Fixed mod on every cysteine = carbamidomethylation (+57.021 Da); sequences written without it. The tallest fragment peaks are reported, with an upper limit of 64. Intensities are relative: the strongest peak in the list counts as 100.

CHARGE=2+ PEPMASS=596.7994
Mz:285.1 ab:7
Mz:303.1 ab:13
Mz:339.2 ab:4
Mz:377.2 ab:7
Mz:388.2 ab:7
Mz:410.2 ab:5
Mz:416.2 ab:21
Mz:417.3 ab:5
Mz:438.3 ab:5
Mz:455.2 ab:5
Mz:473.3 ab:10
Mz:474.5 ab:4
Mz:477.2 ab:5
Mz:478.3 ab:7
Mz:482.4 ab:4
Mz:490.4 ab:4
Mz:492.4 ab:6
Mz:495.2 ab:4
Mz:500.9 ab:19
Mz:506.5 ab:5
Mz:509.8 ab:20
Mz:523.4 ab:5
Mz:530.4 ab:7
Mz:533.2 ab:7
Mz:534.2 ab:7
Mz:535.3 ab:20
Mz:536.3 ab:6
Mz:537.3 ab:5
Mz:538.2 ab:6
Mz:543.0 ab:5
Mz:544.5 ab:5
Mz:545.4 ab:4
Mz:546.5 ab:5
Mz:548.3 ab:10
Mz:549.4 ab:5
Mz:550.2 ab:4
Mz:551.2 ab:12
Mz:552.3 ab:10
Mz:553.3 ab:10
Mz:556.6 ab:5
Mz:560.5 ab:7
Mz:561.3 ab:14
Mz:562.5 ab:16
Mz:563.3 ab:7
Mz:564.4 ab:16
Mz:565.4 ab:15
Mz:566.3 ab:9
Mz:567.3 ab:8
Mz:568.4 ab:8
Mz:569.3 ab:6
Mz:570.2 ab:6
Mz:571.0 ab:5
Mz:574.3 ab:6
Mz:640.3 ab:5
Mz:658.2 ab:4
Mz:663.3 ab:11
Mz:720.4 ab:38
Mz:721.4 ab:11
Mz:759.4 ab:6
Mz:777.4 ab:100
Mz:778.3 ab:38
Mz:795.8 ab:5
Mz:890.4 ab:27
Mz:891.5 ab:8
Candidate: SSQIGGAGGTTTR - 0.99
Mods: none
Molecular formula: C46H81N17O20
Precursor error: -0.1 ppm
Bonds covered: 8 of 12
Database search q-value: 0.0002
Organism: Trypanosoma cruzi
Neutral mass: 1191.584 Da
Order taken from the database: A7-G8, T11-R13
Explained peaks: 377.2: y3, 478.3: y4, 535.3: y5, 663.3: y7, 720.4: y8, 777.4: y9, 890.4: y10, 509.8: y11++, 303.1: b3, 416.2: b4, 473.3: b5, 530.4: b6, 658.2: b8, 574.3: y6-H2O, 759.4: y9-H2O, 500.9: y11-H2O++, 285.1: b3-H2O, 455.2: b5-H2O, 640.3: b8-H2O, 388.2: a4, 417.3: b4 M+1, 536.3: y5 M+1, 721.4: y8 M+1, 778.3: y9 M+1, 891.5: y10 M+1

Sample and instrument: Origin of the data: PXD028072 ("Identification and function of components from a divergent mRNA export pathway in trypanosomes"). The biological source of the sample is Trypanosoma cruzi Dm28c. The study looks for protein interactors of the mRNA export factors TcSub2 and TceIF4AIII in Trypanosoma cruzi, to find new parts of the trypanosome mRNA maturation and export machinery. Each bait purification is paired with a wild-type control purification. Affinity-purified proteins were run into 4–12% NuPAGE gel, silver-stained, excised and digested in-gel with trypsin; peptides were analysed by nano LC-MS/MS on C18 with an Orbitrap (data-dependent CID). Recorded for this sample: strain: Dm28c; genotype: wild type. Digested with trypsin. The instrument was LTQ Orbitrap XL ETD. Fragment m/z values are accurate only to about 0.5.